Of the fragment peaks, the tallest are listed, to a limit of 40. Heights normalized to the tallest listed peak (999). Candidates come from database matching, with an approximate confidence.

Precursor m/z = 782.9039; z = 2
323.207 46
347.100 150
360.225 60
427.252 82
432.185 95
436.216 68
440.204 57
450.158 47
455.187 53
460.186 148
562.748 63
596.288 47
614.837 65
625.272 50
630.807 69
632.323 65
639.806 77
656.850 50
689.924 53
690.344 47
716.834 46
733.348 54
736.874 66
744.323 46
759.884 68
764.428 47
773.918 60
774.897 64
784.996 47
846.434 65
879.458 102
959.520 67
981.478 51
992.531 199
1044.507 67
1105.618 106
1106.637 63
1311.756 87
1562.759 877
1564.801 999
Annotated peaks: 764.428 = y6 | 879.458 = y7 +D | 992.531 = y8 +L | 1105.618 = y9 +L | 347.100 = b3 +CEN | 460.186 = b4 +L | 1044.507 = b9 | 596.288 = b10 2+ +F | 1564.801 = prec
Proposed sequence: CENLLLDKDFNIK
Probability correct: 0.99
Mods: none
Calculated mass: 1563.7967 Da
Intensity explained: 41%
Measured neutral mass: 1563.793 Da
Order not shown by the fragments: C1-N3, K8-D9, N11-K13

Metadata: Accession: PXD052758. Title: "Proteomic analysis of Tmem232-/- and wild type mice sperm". Source organism: Mus musculus. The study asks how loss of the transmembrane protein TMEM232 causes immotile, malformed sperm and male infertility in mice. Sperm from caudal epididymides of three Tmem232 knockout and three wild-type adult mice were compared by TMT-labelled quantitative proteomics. Sample conditions: material: sperm from caudal epididymis; time: 8 weeks old; multiplexed genotypes: Tmem232 knockout and wild type. The digest was prepared with trypsin. The instrument in this experiment was timsTOF Pro. Processing: isotope clusters collapsed and converted to charge 1; other peaks left as measured.